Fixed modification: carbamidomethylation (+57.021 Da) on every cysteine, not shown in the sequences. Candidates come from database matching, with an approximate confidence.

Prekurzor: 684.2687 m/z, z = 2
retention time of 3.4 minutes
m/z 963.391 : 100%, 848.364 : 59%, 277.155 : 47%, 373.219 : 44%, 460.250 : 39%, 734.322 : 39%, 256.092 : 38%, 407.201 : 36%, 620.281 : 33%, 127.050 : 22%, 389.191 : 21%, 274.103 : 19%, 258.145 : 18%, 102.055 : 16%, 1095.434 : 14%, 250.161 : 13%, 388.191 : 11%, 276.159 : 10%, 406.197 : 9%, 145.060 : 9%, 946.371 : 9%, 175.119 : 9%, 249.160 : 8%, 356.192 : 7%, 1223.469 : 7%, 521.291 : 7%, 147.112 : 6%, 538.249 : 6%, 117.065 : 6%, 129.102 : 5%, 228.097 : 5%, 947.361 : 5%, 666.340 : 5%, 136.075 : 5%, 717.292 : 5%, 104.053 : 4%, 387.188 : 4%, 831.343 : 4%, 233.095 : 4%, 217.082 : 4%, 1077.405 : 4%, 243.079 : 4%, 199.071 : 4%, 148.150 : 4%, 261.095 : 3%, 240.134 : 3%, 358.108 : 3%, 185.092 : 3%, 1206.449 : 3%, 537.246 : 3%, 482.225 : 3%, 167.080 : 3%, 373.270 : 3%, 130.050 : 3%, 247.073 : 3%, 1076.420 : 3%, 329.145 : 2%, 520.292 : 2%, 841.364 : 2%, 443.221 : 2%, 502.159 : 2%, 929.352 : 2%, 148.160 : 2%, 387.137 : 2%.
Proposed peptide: GSEMDNNCSPTR, very strong
Chemical formula: C50H82N18O23S2
Precursor mass error: -1.0 ppm
Matched intensity: 64%
Order not shown by the fragments: G1-S2, P10-T11
Identified fragments: y8 at 963.391; y7 at 848.364; y3 at 373.219; y4 at 460.250; y6 at 734.322; b3-H2O at 256.092; y5 at 620.281; b2-H2O at 127.050; b3 at 274.103; E immonium at 102.055; b2 at 145.060; y8-NH3 at 946.371; y1 at 175.119; y3-NH3 at 356.192; y10 at 1223.469; a2 at 117.065; y6-NH3 at 717.292; M immonium at 104.053; y7-NH3 at 831.343; internal SE at 217.082; y9-NH3 at 1077.405; internal SE-H2O at 199.071; internal SP at 185.092; y10-NH3 at 1206.449; internal SP-H2O at 167.080; internal MD at 247.073; y9-H2O at 1076.420; y4-NH3 at 443.221; b5-H2O at 502.159

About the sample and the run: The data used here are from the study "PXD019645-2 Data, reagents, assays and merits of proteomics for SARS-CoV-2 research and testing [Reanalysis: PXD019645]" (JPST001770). Digest: trypsin. The data come from Orbitrap Fusion Lumos.